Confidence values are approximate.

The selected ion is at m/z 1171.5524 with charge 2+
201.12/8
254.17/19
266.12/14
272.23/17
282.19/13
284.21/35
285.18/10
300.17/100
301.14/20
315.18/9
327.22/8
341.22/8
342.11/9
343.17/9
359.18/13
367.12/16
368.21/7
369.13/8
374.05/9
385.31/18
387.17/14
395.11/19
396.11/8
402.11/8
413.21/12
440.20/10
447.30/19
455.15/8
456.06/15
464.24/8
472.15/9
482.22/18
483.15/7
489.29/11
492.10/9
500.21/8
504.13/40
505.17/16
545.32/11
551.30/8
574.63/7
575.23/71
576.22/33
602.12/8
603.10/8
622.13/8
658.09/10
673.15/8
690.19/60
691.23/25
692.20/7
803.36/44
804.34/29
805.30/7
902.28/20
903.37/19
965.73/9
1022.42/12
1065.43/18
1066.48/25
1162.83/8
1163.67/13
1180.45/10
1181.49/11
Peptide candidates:
1) EGIISSAQDFNDYVIDAGYHK (prob. 99%)
Modified residues: none | Chemical formula: C104H152N26O36 | Theoretical neutral mass: 2341.0863 Da | Precursor error: +1.7 ppm | Matched intensity: 61% | Bonds covered: 13 of 20 | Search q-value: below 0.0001 | Protein: Uncharacterized protein YqzC (yqzC, O32023) | Protein's organism: Bacillus subtilis | Stretches of unproven order: E1-I3, S6-A7, Q8-N11, H20-K21
Peaks accounted for: y2-H2O at 266.12, a3 at 272.23, b3-H2O at 282.19, y2 at 284.21, b3 at 300.17, b4-H2O at 395.11, b4 at 413.21, y3 at 447.30, a5 at 472.15, b5-H2O at 482.22, b5-H2O isotope at 483.15, b5 at 500.21, y4 at 504.13, y4 isotope at 505.17, y5 at 575.23, y5 isotope at 576.22, b7 at 658.09, y6-NH3 at 673.15, y6 at 690.19, y6 isotope at 691.23, y7 at 803.36, y7 isotope at 804.34, y8 at 902.28, y9 at 1065.43, y10 at 1180.45

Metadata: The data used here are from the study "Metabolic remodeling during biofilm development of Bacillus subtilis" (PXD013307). The biological source of the sample is Bacillus subtilis subsp. subtilis NCIB 3610 = ATCC 6051 = DSM 10. The sample: strain: NCIB 3610; material: pellicle biofilm cells; time: 32 h. Protein digestion was performed with trypsin. Fragmentation: HCD. Fragment tolerance: 0.5 m/z.